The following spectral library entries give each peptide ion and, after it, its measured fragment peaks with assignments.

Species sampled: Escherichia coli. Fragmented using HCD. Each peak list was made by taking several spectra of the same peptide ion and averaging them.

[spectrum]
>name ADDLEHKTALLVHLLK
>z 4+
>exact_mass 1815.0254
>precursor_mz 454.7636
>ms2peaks
m/z: 127.088 Int.: 11
m/z: 129.103 Int.: 73 y1-H2O+
m/z: 130.066 Int.: 19
m/z: 130.087 Int.: 44 y1-NH3+
m/z: 136.077 Int.: 16
m/z: 141.067 Int.: 100
m/z: 147.114 Int.: 54 y1+
m/z: 155.082 Int.: 17
m/z: 157.098 Int.: 16
m/z: 157.135 Int.: 18
m/z: 159.078 Int.: 57 a2+
m/z: 175.120 Int.: 15
m/z: 183.151 Int.: 22
m/z: 185.057 Int.: 19
m/z: 185.166 Int.: 20
m/z: 187.073 Int.: 50 b2+
m/z: 199.182 Int.: 22
m/z: 201.125 Int.: 64
m/z: 203.068 Int.: 14
m/z: 205.102 Int.: 15
m/z: 205.120 Int.: 20
m/z: 211.146 Int.: 16
m/z: 215.141 Int.: 13
m/z: 217.135 Int.: 13
m/z: 223.157 Int.: 13
m/z: 226.120 Int.: 15
m/z: 227.177 Int.: 12
m/z: 228.136 Int.: 15
m/z: 229.119 Int.: 14
m/z: 229.156 Int.: 97
m/z: 231.063 Int.: 21
m/z: 233.097 Int.: 12
m/z: 237.136 Int.: 14
m/z: 243.135 Int.: 14
m/z: 244.131 Int.: 11
m/z: 245.130 Int.: 15
m/z: 251.152 Int.: 38
m/z: 255.675 Int.: 20 y4++
m/z: 260.199 Int.: 28 y2+
m/z: 266.163 Int.: 16
m/z: 267.111 Int.: 15
m/z: 300.194 Int.: 21
m/z: 302.100 Int.: 17 b3+
m/z: 323.174 Int.: 14
m/z: 337.226 Int.: 20
m/z: 342.183 Int.: 11
m/z: 346.168 Int.: 26
m/z: 365.222 Int.: 17
m/z: 373.284 Int.: 28 y3+
m/z: 382.161 Int.: 88
m/z: 391.166 Int.: 16
m/z: 440.751 Int.: 13
m/z: 446.681 Int.: 32
m/z: 510.345 Int.: 52 y4+
m/z: 543.998 Int.: 16 y14+++
m/z: 582.342 Int.: 18 y15+++
m/z: 609.415 Int.: 59 y5+
m/z: 629.356 Int.: 15
m/z: 636.916 Int.: 18 y11++
m/z: 686.870 Int.: 18
m/z: 722.499 Int.: 50 y6+
m/z: 835.583 Int.: 19 y7+
m/z: 906.614 Int.: 12 y8+
m/z: 1007.670 Int.: 18 y9+
Probability correct: 99%

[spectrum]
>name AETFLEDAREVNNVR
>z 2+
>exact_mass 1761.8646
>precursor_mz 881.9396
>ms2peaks
m/z: 129.102 Int.: 68
m/z: 130.065 Int.: 8
m/z: 130.087 Int.: 8
m/z: 136.076 Int.: 71
m/z: 147.113 Int.: 18
m/z: 157.133 Int.: 14
m/z: 158.092 Int.: 9 y1-NH3+
m/z: 159.092 Int.: 13
m/z: 175.119 Int.: 71 y1+
m/z: 181.097 Int.: 11
m/z: 183.113 Int.: 7
m/z: 185.129 Int.: 23
m/z: 186.124 Int.: 9
m/z: 200.103 Int.: 14
m/z: 200.139 Int.: 8
m/z: 201.087 Int.: 14 b2+
m/z: 201.123 Int.: 9
m/z: 204.135 Int.: 13
m/z: 215.139 Int.: 20
m/z: 220.473 Int.: 7
m/z: 226.118 Int.: 7
m/z: 229.097 Int.: 7
m/z: 243.133 Int.: 23
m/z: 253.093 Int.: 7
m/z: 262.119 Int.: 8
m/z: 276.166 Int.: 7
m/z: 284.125 Int.: 7 b3-H2O+
m/z: 292.128 Int.: 14
m/z: 301.187 Int.: 21
m/z: 302.135 Int.: 12 b3+
m/z: 425.204 Int.: 8
m/z: 429.237 Int.: 7
m/z: 431.192 Int.: 8 b4-H2O+
m/z: 479.265 Int.: 100 y8++
m/z: 533.286 Int.: 10
m/z: 536.779 Int.: 17 y9++
m/z: 542.323 Int.: 7
m/z: 601.335 Int.: 8
m/z: 645.343 Int.: 9
m/z: 646.358 Int.: 12
m/z: 718.299 Int.: 11
m/z: 718.867 Int.: 21
m/z: 730.385 Int.: 9 y6+
m/z: 759.431 Int.: 9
m/z: 781.901 Int.: 29 y13++
m/z: 790.385 Int.: 9
m/z: 859.422 Int.: 7
m/z: 859.925 Int.: 10
m/z: 860.463 Int.: 20
m/z: 872.444 Int.: 9
m/z: 872.936 Int.: 28 precursor-H2O++
m/z: 873.431 Int.: 38 precursor-NH3++
m/z: 940.477 Int.: 9
m/z: 972.475 Int.: 8
m/z: 1008.473 Int.: 7
m/z: 1046.565 Int.: 16
m/z: 1055.516 Int.: 10 y9-NH3+
m/z: 1082.977 Int.: 10
m/z: 1108.539 Int.: 7
m/z: 1161.591 Int.: 22
m/z: 1162.573 Int.: 13
m/z: 1180.585 Int.: 8
m/z: 1184.569 Int.: 12 y10-NH3+
m/z: 1279.615 Int.: 9
Probability correct: 99%

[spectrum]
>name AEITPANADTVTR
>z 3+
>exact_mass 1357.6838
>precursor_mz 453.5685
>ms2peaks
m/z: 120.081 Int.: 19
m/z: 127.087 Int.: 8
m/z: 129.066 Int.: 11
m/z: 129.102 Int.: 44
m/z: 130.087 Int.: 24
m/z: 136.076 Int.: 100
m/z: 141.066 Int.: 13
m/z: 141.102 Int.: 34 int. PA-CO
m/z: 143.118 Int.: 10
m/z: 147.113 Int.: 25
m/z: 155.081 Int.: 28
m/z: 157.133 Int.: 20
m/z: 158.092 Int.: 27 y1-NH3+
m/z: 169.097 Int.: 32 int. PA
m/z: 169.134 Int.: 12
m/z: 171.113 Int.: 18 int. TP-CO
m/z: 173.092 Int.: 81 a2+
m/z: 173.128 Int.: 91
m/z: 175.119 Int.: 89 y1+
m/z: 183.113 Int.: 12
m/z: 185.165 Int.: 9
m/z: 187.144 Int.: 21 int. IT-CO
m/z: 197.129 Int.: 32 int. IT-H2O
m/z: 199.107 Int.: 14 int. TP
m/z: 199.181 Int.: 43
m/z: 200.103 Int.: 28
m/z: 201.087 Int.: 75 b2+
m/z: 215.139 Int.: 29 int. IT
m/z: 225.123 Int.: 11
m/z: 228.134 Int.: 14
m/z: 242.642 Int.: 8
m/z: 252.135 Int.: 8 int. TPA-H2O
m/z: 253.093 Int.: 21
m/z: 259.140 Int.: 24 y2-NH3+
m/z: 269.110 Int.: 58
m/z: 270.145 Int.: 14 int. TPA
m/z: 276.166 Int.: 40 y2+
m/z: 283.140 Int.: 37 int. PAN
m/z: 298.139 Int.: 11
m/z: 314.171 Int.: 15 b3+
m/z: 324.130 Int.: 15
m/z: 344.181 Int.: 9 int. EIT
m/z: 354.177 Int.: 11 int. PANA
m/z: 366.179 Int.: 17
m/z: 375.235 Int.: 41 y3+
m/z: 397.207 Int.: 13 b4-H2O+
m/z: 409.220 Int.: 15
m/z: 415.219 Int.: 39 b4+
m/z: 455.224 Int.: 9
m/z: 464.232 Int.: 8 y9-NH3++
m/z: 469.204 Int.: 10 int. PANAD
m/z: 472.744 Int.: 11 y9++
m/z: 476.283 Int.: 96 y4+
m/z: 573.301 Int.: 16 y5-H2O+
m/z: 591.310 Int.: 71 y5+
m/z: 644.338 Int.: 10
m/z: 662.348 Int.: 30 y6+
m/z: 688.335 Int.: 16
m/z: 758.383 Int.: 15 y7-H2O+
m/z: 759.371 Int.: 11
m/z: 776.390 Int.: 30 y7+
m/z: 829.418 Int.: 9 y8-H2O+
m/z: 847.427 Int.: 18 y8+
m/z: 944.481 Int.: 14 y9+
Probability correct: 99%